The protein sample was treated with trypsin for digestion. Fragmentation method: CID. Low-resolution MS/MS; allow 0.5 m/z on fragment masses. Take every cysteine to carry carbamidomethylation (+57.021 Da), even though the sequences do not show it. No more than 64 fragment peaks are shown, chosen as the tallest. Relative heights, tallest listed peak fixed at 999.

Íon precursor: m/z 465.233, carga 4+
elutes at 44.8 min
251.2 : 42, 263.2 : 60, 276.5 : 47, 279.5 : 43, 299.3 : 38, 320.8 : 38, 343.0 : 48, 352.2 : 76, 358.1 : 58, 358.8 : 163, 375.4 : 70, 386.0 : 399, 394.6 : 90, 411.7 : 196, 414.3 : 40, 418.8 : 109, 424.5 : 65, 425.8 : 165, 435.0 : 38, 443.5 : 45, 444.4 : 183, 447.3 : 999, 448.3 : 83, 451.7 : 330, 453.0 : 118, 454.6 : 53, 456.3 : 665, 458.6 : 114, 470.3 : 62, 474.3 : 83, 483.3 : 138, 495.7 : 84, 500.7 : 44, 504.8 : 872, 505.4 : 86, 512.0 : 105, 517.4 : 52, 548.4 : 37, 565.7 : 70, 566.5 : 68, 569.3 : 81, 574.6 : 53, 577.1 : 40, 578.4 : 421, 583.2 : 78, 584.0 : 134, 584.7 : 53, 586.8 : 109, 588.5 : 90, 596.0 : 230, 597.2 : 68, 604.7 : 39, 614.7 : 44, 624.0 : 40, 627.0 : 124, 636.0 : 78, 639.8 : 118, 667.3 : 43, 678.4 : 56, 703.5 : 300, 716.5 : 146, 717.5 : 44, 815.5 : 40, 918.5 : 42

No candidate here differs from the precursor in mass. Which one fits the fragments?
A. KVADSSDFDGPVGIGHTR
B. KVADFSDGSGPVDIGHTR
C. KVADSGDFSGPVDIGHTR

KVADSSDFDGPVGIGHTR, choice A. The b and y ions that match come to 24 for A, 10 for B and 12 for C.

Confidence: 0.99
Peak assignments:
299.3: b_3
386.0: y_11+++
414.3: b_4
425.8: b_8++
447.3: y_9++
470.3: y_4
474.3: b_9-H2O++
483.3: b_9++ or b_5-H2O
495.7: y_10-H2O++
504.8: y_10++
512.0: b_10++
569.3: y_11-H2O++
578.4: y_11++
583.2: y_5
588.5: b_6
627.0: y_12-H2O++
636.0: y_12++
703.5: b_7